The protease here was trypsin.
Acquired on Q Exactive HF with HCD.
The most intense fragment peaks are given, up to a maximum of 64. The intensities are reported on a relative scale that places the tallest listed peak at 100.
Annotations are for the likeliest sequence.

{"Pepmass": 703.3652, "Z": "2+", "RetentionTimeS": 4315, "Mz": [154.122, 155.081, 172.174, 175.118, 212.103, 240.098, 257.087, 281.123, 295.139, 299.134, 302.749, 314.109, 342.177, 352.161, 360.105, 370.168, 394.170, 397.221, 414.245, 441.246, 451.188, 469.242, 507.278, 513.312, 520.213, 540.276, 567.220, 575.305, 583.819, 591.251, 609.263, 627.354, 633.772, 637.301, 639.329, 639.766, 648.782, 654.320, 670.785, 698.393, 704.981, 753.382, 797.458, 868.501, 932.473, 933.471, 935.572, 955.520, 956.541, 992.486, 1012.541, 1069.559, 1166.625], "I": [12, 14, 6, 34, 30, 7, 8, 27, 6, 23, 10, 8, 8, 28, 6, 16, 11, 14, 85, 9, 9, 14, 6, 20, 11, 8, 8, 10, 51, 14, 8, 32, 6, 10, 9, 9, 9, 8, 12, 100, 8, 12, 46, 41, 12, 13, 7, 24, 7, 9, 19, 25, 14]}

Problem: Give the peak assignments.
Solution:
175.118	y1
414.245	y4
513.312	y5
627.354	y6
698.393	y7
797.458	y8
868.501	y9
955.520	y10
1012.541	y11
1069.559	y12
1166.625	y13
583.819	y13 2+
240.098	b2
394.170	b4
451.188	b5
609.263	b7
992.486	b11
397.221	y4-NH3
575.305	y13-NH3 2+
639.329	y14-NH3 2+
520.213	b6-H2O
591.251	b7-H2O
212.103	a2
155.081	internal PG
299.134	internal PGGS
370.168	internal PGGSA
469.242	internal PGGSAV

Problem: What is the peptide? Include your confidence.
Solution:
#1 [Gln->pyro-Glu]-QQPGGSAVANVPAAR, 0.99

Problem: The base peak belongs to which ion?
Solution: At m/z 698.393 the ion is y7, which denotes the last 7 residues (ANVPAAR), charge 1+.

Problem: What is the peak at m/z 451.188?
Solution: mz=451.188; ion=b5; description=the first 5 residues (QQPGG), charge 1+